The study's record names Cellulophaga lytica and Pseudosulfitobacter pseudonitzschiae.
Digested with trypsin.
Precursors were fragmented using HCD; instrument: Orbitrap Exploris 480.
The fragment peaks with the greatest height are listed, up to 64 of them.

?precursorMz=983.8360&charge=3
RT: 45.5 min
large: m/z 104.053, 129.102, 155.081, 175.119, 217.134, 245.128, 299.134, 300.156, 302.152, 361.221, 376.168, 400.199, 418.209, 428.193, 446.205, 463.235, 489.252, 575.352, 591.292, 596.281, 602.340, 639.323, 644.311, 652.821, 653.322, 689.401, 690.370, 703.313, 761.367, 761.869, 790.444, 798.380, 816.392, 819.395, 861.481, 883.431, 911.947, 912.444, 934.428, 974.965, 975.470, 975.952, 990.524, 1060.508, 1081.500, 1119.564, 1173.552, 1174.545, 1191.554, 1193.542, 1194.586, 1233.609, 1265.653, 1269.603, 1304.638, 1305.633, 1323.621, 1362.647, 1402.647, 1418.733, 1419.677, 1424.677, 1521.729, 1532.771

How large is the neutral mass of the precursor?
(m/z − 1.00728) × 3 = 2948.486 Da.

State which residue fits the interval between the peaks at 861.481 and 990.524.
They sit 129.043 apart, and that matches glutamate (E) (residue mass 129.043).

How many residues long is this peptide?
A total of 26 residues.

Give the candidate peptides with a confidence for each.
1. EAEMNKIPFMIIIGENEEATNTISVR 0.90

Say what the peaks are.
ion	m/z
y1	175.119
y3	361.221
y5	575.352
y6	689.401
y7	790.444
y8	861.481
y9	990.524
y10	1119.564
y11	1233.609
y12	1362.647
y13	1419.677
y14	1532.771
b6	703.313
b7	816.392
b9	1060.508
b10	1191.554
b10++	596.281
b11	1304.638
b11++	652.821
y13-NH3	1402.647
b7-H2O	798.380
b10-H2O	1173.552
b10-NH3	1174.545
b11-NH3++	644.311
internal IGE	300.156
internal PFM	376.168
internal IPFM	489.252
internal PFMII	602.340
imm M	104.053
b11++ M+1	653.322
b11 M+1	1305.633